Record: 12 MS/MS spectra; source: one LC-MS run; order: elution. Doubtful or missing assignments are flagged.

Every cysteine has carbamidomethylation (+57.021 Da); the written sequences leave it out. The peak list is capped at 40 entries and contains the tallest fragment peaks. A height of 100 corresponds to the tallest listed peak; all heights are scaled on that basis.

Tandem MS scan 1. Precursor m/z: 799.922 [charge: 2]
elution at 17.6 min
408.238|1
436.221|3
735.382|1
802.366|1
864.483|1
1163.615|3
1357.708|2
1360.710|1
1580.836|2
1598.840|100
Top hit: LQGHPTTHEGLPGVR [low, 60%]; or something else [low, 40%]
Peak annotations:
408.238|1 [none]
436.221|3 [none]
735.382|1 [b7]
802.366|1 [none]
864.483|1 [y8]
1163.615|3 [y11]
1357.708|2 [y13]
1360.710|1 [none]
1580.836|2 [none]
1598.840|100 [prec]

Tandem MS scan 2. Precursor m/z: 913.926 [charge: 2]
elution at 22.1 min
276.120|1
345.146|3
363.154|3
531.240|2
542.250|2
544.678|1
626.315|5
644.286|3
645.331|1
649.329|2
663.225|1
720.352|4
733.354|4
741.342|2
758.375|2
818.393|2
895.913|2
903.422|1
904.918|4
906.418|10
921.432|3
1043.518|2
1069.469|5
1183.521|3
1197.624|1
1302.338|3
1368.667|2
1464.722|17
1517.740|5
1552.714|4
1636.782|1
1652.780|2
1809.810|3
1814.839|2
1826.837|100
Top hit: SSTSPALNYGEAQSAESK [high, 90%]
Modified residues: none
Calculated mass: 1825.8330 Da
Order not shown by the fragments: P5-A6, G10-E11, A12-K18
Peak annotations:
276.120|1 [b3]
345.146|3 [b4-H2O]
363.154|3 [b4]
531.240|2 [b6]
542.250|2 [none]
544.678|1 [none]
626.315|5 [b7-H2O]
644.286|3 [none]
645.331|1 [none]
649.329|2 [none]
663.225|1 [none]
720.352|4 [y7]
733.354|4 [none]
741.342|2 [b8-NH3]
758.375|2 [b8]
818.393|2 [y16-NH3(2+)]
895.913|2 [none]
903.422|1 [b9-H2O]
904.918|4 [prec-H2O(2+)]
906.418|10 [y9]
921.432|3 [b9]
1043.518|2 [none]
1069.469|5 [y10]
1183.521|3 [y11]
1197.624|1 [none]
1302.338|3 [none]
1368.667|2 [none]
1464.722|17 [y14]
1517.740|5 [none]
1552.714|4 [none]
1636.782|1 [none]
1652.780|2 [y16]
1809.810|3 [none]
1814.839|2 [none]
1826.837|100 [prec]

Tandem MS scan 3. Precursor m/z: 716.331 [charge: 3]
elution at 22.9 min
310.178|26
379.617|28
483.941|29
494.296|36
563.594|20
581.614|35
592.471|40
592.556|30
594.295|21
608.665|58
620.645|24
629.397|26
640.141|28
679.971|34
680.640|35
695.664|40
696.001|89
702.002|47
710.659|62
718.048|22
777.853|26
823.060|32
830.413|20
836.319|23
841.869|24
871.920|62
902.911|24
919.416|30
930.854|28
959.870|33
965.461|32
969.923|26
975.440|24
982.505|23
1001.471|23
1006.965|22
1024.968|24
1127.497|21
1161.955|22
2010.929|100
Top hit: M[Oxidation]AWGNMEKPEQHVGPEYK [low, 60%]; or something else [low, 40%]
Peak annotations:
310.178|26 [y2]
379.617|28 [none]
483.941|29 [none]
494.296|36 [none]
563.594|20 [none]
581.614|35 [y15(3+)]
592.471|40 [none]
592.556|30 [none]
594.295|21 [none]
608.665|58 [none]
620.645|24 [none]
629.397|26 [none]
640.141|28 [none]
679.971|34 [none]
680.640|35 [none]
695.664|40 [none]
696.001|89 [none]
702.002|47 [none]
710.659|62 [prec-NH3(3+)]
718.048|22 [none]
777.853|26 [b13(2+)]
823.060|32 [none]
830.413|20 [none]
836.319|23 [b7]
841.869|24 [none]
871.920|62 [y15(2+)]
902.911|24 [none]
919.416|30 [b16(2+)]
930.854|28 [none]
959.870|33 [none]
965.461|32 [none]
969.923|26 [none]
975.440|24 [none]
982.505|23 [none]
1001.471|23 [none]
1006.965|22 [none]
1024.968|24 [none]
1127.497|21 [none]
1161.955|22 [none]
2010.929|100 [none]

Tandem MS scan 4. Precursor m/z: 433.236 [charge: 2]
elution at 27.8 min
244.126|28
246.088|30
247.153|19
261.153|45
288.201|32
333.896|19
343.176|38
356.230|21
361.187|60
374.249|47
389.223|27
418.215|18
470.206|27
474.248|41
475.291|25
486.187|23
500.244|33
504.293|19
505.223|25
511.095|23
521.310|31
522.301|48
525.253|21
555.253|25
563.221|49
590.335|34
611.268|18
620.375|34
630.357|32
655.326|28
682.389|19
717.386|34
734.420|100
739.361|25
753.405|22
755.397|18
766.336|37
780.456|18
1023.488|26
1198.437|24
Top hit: MNVFINK [very high, 98%]
Modified residues: none
Calculated mass: 864.4528 Da
Order not shown by the fragments: F4-I5, N6-K7
Peak annotations:
244.126|28 [y2-NH3]
246.088|30 [b2]
247.153|19 [none]
261.153|45 [y2]
288.201|32 [none]
333.896|19 [none]
343.176|38 [none]
356.230|21 [y3-H2O]
361.187|60 [internal NVF]
374.249|47 [none]
389.223|27 [none]
418.215|18 [none]
470.206|27 [none]
474.248|41 [none]
475.291|25 [none]
486.187|23 [none]
500.244|33 [none]
504.293|19 [none]
505.223|25 [none]
511.095|23 [none]
521.310|31 [y4]
522.301|48 [none]
525.253|21 [none]
555.253|25 [none]
563.221|49 [none]
590.335|34 [none]
611.268|18 [none]
620.375|34 [y5]
630.357|32 [none]
655.326|28 [none]
682.389|19 [none]
717.386|34 [y6-NH3]
734.420|100 [y6]
739.361|25 [none]
753.405|22 [none]
755.397|18 [none]
766.336|37 [none]
780.456|18 [none]
1023.488|26 [none]
1198.437|24 [none]

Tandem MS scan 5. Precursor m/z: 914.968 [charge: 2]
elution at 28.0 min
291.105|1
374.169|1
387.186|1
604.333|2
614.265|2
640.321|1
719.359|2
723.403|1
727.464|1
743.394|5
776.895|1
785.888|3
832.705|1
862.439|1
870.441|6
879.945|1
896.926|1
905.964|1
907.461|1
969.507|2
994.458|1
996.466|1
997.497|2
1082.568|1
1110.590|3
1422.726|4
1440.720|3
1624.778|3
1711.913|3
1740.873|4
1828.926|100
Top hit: MYYRGQVVIDKSEAVA [high, 90%]
Modified residues: none
Calculated mass: 1827.9189 Da
Order not shown by the fragments: M1-R4, G5-V8, K11-S12, E13-V15
Peak annotations:
291.105|1 [none]
374.169|1 [none]
387.186|1 [none]
604.333|2 [y6]
614.265|2 [b4]
640.321|1 [none]
719.359|2 [y7]
723.403|1 [none]
727.464|1 [none]
743.394|5 [none]
776.895|1 [none]
785.888|3 [none]
832.705|1 [none]
862.439|1 [none]
870.441|6 [b15(2+)]
879.945|1 [none]
896.926|1 [none]
905.964|1 [prec-H2O(2+)]
907.461|1 [none]
969.507|2 [none]
994.458|1 [none]
996.466|1 [none]
997.497|2 [b8]
1082.568|1 [none]
1110.590|3 [b9]
1422.726|4 [b12-H2O]
1440.720|3 [b12]
1624.778|3 [none]
1711.913|3 [none]
1740.873|4 [none]
1828.926|100 [prec]

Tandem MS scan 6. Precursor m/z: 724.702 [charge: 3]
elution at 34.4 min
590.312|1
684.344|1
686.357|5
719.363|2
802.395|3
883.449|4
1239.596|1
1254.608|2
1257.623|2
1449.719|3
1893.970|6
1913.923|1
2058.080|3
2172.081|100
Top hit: DYKGELVISHDIPDENSLK [high, 90%]
Modified residues: none
Calculated mass: 2171.0746 Da
Order not shown by the fragments: G4-V7, S9-D11, P13-D14, E15-K19
Peak annotations:
590.312|1 [y5]
684.344|1 [y12(2+)]
686.357|5 [y18(3+)]
719.363|2 [none]
802.395|3 [y7]
883.449|4 [y16(2+)]
1239.596|1 [b11-H2O]
1254.608|2 [y11]
1257.623|2 [b11]
1449.719|3 [b13-H2O]
1893.970|6 [y17]
1913.923|1 [none]
2058.080|3 [none]
2172.081|100 [prec]

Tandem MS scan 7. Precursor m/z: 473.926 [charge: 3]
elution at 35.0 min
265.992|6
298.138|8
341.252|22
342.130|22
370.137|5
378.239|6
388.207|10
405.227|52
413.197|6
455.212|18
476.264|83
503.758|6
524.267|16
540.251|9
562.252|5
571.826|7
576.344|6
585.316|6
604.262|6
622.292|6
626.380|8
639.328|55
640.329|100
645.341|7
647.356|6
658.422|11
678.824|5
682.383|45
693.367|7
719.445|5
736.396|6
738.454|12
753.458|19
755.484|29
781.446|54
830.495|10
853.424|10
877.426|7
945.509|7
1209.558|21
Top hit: KVLPEDVYAVMR [very high, 99%]
Modified residues: none
Calculated mass: 1418.7592 Da
Order not shown by the fragments: K1-L3, P4-E5, V10-R12
Peak annotations:
265.992|6 [none]
298.138|8 [none]
341.252|22 [b3]
342.130|22 [internal PED]
370.137|5 [none]
378.239|6 [none]
388.207|10 [none]
405.227|52 [y3]
413.197|6 [none]
455.212|18 [internal LPED]
476.264|83 [y4]
503.758|6 [none]
524.267|16 [none]
540.251|9 [none]
562.252|5 [none]
571.826|7 [none]
576.344|6 [none]
585.316|6 [none]
604.262|6 [internal PEDVY]
622.292|6 [none]
626.380|8 [none]
639.328|55 [y5]
640.329|100 [none]
645.341|7 [none]
647.356|6 [none]
658.422|11 [none]
678.824|5 [none]
682.383|45 [b6]
693.367|7 [none]
719.445|5 [none]
736.396|6 [none]
738.454|12 [none]
753.458|19 [none]
755.484|29 [none]
781.446|54 [b7]
830.495|10 [none]
853.424|10 [y7]
877.426|7 [none]
945.509|7 [none]
1209.558|21 [none]

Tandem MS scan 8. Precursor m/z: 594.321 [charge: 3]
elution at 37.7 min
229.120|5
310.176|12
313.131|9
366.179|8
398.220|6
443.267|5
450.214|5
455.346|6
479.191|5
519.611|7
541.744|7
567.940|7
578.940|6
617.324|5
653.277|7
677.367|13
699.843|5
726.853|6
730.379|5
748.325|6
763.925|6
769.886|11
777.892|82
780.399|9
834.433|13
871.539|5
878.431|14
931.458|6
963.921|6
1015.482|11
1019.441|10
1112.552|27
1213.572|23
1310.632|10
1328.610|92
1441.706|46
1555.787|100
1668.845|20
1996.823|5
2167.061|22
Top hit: LIILDTPHPDENIYK [very high, 99%]
Modified residues: none
Calculated mass: 1779.9407 Da
Order not shown by the fragments: T6-P7, P9-I13, Y14-K15
Peak annotations:
229.120|5 [internal LD]
310.176|12 [y2]
313.131|9 [none]
366.179|8 [none]
398.220|6 [none]
443.267|5 [b8-H2O(2+)]
450.214|5 [none]
455.346|6 [none]
479.191|5 [internal HPDE]
519.611|7 [none]
541.744|7 [none]
567.940|7 [none]
578.940|6 [none]
617.324|5 [none]
653.277|7 [none]
677.367|13 [none]
699.843|5 [none]
726.853|6 [none]
730.379|5 [none]
748.325|6 [none]
763.925|6 [none]
769.886|11 [none]
777.892|82 [y13(2+)]
780.399|9 [none]
834.433|13 [y14(2+)]
871.539|5 [none]
878.431|14 [y7]
931.458|6 [none]
963.921|6 [none]
1015.482|11 [y8]
1019.441|10 [none]
1112.552|27 [none]
1213.572|23 [y10]
1310.632|10 [none]
1328.610|92 [y11]
1441.706|46 [y12]
1555.787|100 [none]
1668.845|20 [none]
1996.823|5 [none]
2167.061|22 [none]

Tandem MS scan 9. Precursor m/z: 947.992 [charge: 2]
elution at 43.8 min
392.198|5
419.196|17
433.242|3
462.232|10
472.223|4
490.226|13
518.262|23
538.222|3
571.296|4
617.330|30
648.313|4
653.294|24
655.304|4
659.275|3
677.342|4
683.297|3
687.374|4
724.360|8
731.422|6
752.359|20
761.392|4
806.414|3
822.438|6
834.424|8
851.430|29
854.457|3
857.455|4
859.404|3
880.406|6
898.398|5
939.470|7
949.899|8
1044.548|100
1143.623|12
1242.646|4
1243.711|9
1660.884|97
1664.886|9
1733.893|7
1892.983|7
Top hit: YAPSAYVVPVSINNSWK [very high, 99%]
Modified residues: none
Calculated mass: 1893.9625 Da
Order not shown by the fragments: Y1-A2, P3-S4, P9-S11, N13-K17
Peak annotations:
392.198|5 [none]
419.196|17 [b4]
433.242|3 [internal AYVV]
462.232|10 [a5]
472.223|4 [b5-H2O]
490.226|13 [b5]
518.262|23 [internal PSAYV]
538.222|3 [none]
571.296|4 [none]
617.330|30 [internal PSAYVV]
648.313|4 [y5]
653.294|24 [b6]
655.304|4 [none]
659.275|3 [none]
677.342|4 [none]
683.297|3 [none]
687.374|4 [none]
724.360|8 [none]
731.422|6 [none]
752.359|20 [b7]
761.392|4 [y6]
806.414|3 [none]
822.438|6 [y15-NH3(2+)]
834.424|8 [none]
851.430|29 [b8]
854.457|3 [none]
857.455|4 [y16-H2O(2+)]
859.404|3 [none]
880.406|6 [none]
898.398|5 [none]
939.470|7 [prec-NH3(2+)]
949.899|8 [none]
1044.548|100 [y9]
1143.623|12 [y10]
1242.646|4 [none]
1243.711|9 [none]
1660.884|97 [y15]
1664.886|9 [none]
1733.893|7 [none]
1892.983|7 [none]

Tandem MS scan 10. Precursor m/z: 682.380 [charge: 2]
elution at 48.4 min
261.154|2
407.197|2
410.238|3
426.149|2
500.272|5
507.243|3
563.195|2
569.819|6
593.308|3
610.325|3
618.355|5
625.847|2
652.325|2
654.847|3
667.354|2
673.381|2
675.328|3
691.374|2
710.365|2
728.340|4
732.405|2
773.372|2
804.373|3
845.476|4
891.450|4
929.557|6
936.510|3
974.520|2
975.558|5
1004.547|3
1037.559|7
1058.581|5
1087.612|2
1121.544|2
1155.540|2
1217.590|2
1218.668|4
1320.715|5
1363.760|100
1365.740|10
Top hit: LYLEINPIFNK [high, 90%]
Modified residues: none
Calculated mass: 1362.7547 Da
Order not shown by the fragments: P7-F9, N10-K11
Peak annotations:
261.154|2 [y2]
407.197|2 [none]
410.238|3 [none]
426.149|2 [none]
500.272|5 [none]
507.243|3 [none]
563.195|2 [none]
569.819|6 [none]
593.308|3 [none]
610.325|3 [none]
618.355|5 [y5]
625.847|2 [y10(2+)]
652.325|2 [none]
654.847|3 [none]
667.354|2 [none]
673.381|2 [prec-H2O(2+)]
675.328|3 [none]
691.374|2 [none]
710.365|2 [none]
728.340|4 [none]
732.405|2 [y6]
773.372|2 [none]
804.373|3 [none]
845.476|4 [y7]
891.450|4 [none]
929.557|6 [none]
936.510|3 [none]
974.520|2 [y8]
975.558|5 [none]
1004.547|3 [none]
1037.559|7 [none]
1058.581|5 [none]
1087.612|2 [y9]
1121.544|2 [none]
1155.540|2 [none]
1217.590|2 [none]
1218.668|4 [none]
1320.715|5 [none]
1363.760|100 [prec]
1365.740|10 [none]

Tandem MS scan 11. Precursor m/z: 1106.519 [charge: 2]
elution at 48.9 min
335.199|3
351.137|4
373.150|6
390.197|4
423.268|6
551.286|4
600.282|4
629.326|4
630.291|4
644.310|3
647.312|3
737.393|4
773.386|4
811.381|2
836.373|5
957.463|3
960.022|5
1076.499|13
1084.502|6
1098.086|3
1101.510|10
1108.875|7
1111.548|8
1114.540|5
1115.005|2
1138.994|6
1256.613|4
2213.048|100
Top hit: LGSNQFYFGSPSGATFFDAAK [low, 60%]; or something else [low, 40%]
Peak annotations:
335.199|3 [none]
351.137|4 [none]
373.150|6 [none]
390.197|4 [none]
423.268|6 [none]
551.286|4 [y5]
600.282|4 [none]
629.326|4 [none]
630.291|4 [b6-NH3]
644.310|3 [none]
647.312|3 [b6]
737.393|4 [none]
773.386|4 [none]
811.381|2 [none]
836.373|5 [none]
957.463|3 [b8]
960.022|5 [none]
1076.499|13 [none]
1084.502|6 [none]
1098.086|3 [none]
1101.510|10 [b10]
1108.875|7 [none]
1111.548|8 [y11]
1114.540|5 [none]
1115.005|2 [none]
1138.994|6 [none]
1256.613|4 [none]
2213.048|100 [none]

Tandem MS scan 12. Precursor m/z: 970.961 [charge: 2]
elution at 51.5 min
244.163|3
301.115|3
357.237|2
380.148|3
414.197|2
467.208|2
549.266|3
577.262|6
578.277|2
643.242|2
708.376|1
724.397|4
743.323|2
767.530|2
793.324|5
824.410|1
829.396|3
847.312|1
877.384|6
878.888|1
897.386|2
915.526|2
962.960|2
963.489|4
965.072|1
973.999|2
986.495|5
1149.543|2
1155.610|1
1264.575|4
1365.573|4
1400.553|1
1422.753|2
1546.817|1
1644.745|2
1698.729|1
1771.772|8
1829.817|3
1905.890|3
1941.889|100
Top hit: IGQDYTNYDFFGYIPK [high, 90%]
Modified residues: none
Calculated mass: 1939.8992 Da
Order not shown by the fragments: I1-D4, T6-N7, D9-F10, F11-I14, P15-K16
Peak annotations:
244.163|3 [y2]
301.115|3 [none]
357.237|2 [none]
380.148|3 [none]
414.197|2 [b4]
467.208|2 [none]
549.266|3 [a5]
577.262|6 [b5]
578.277|2 [none]
643.242|2 [none]
708.376|1 [none]
724.397|4 [y6]
743.323|2 [none]
767.530|2 [none]
793.324|5 [none]
824.410|1 [none]
829.396|3 [none]
847.312|1 [none]
877.384|6 [y14-NH3(2+)]
878.888|1 [none]
897.386|2 [none]
915.526|2 [none]
962.960|2 [none]
963.489|4 [none]
965.072|1 [none]
973.999|2 [none]
986.495|5 [y8]
1149.543|2 [y9]
1155.610|1 [none]
1264.575|4 [none]
1365.573|4 [none]
1400.553|1 [none]
1422.753|2 [none]
1546.817|1 [none]
1644.745|2 [none]
1698.729|1 [none]
1771.772|8 [none]
1829.817|3 [none]
1905.890|3 [none]
1941.889|100 [none]

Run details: Source organism: Flavobacterium johnsoniae. Cleaved with trypsin. The instrument in this experiment was timsTOF Pro.